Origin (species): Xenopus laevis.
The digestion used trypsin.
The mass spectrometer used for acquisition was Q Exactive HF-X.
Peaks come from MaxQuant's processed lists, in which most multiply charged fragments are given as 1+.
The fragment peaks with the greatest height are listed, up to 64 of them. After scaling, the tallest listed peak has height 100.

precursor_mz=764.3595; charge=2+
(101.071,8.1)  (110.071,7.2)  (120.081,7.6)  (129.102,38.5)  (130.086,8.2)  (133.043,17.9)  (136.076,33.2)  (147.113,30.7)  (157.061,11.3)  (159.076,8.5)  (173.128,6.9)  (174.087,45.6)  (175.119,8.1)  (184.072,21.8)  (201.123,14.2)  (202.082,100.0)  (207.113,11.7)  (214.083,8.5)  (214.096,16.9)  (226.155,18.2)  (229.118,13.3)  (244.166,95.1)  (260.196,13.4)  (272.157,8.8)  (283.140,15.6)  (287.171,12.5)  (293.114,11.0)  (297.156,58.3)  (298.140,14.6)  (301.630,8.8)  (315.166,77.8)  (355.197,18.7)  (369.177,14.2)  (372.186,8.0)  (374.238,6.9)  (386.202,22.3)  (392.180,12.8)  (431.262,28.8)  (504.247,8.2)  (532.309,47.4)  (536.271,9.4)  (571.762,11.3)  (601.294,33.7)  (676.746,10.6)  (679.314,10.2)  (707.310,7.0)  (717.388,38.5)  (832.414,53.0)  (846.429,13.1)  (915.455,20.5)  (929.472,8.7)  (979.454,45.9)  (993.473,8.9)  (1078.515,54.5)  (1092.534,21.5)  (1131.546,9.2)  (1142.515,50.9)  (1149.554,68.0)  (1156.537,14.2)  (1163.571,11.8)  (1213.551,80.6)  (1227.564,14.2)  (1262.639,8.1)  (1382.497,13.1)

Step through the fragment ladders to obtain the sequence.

Precursor m/z 764.3595 at 2+ works out to 1526.704 Da neutral mass.

y series read C-terminus first; origin at water plus a proton (19.018):
y1 147.113: +128.095 = K
y2 260.196: +113.083 = L/I
y3 374.238: +114.042 = N
y4 431.262: +57.024 = G
y5 532.309: +101.047 = T
y7 717.388: +185.079 = a gap, perhaps A + N, or G + Q
y8 832.414: +115.026 = D
y9 979.454: +147.040 = M(+15.99)
y10 1142.515: +163.061 = Y
y11 1213.551: +71.036 = A
Last y ion to whole peptide (MH+): 314.16 = a gap, perhaps K + W

Take a proton (1.007) as the start and read the b series from the N-terminus:
b2 202.082: +201.075 = a gap, perhaps N + S
b3 315.166: +113.084 = L/I
b4 386.202: +71.036 = A

That gives (201.075 Da)LAYM(+15.99)D(185.079 Da)TGNLK; these steps do not settle the rest. L is written for L/I.

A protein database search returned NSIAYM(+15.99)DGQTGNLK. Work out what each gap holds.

The gap of 201.075 is NS, calculated 201.075.
The gap of 185.079 is GQ, calculated 185.080.
Whole peptide: calculated 1526.704 Da, measured 1526.704.

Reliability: 0.99
What each peak is: 202.082 -> b2, 1213.551 -> y11, 315.166 -> b3, 1149.554 -> y11-CH4SO, 297.156 -> b3-H2O, 1078.515 -> y10-CH4SO, 832.414 -> y8, 1142.515 -> y10, 532.309 -> y5, 979.454 -> y9, 174.087 -> a2, 129.102 -> y1-H2O, 717.388 -> y7, 136.076 -> immonium Y, 147.113 -> y1, 431.262 -> y4, 386.202 -> b4, 184.072 -> b2-H2O, 915.455 -> y9-CH4SO, 298.140 -> b3-NH3, 369.177 -> b4-NH3, 201.123 -> internal SI, 260.196 -> y2, 287.171 -> a3, 571.762 -> y10^2, 159.076 -> internal TG, 130.086 -> y1-NH3, 101.071 -> immonium Q, 1262.639 -> y12-CH4SO, 374.238 -> y3, 173.128 -> internal SI-CO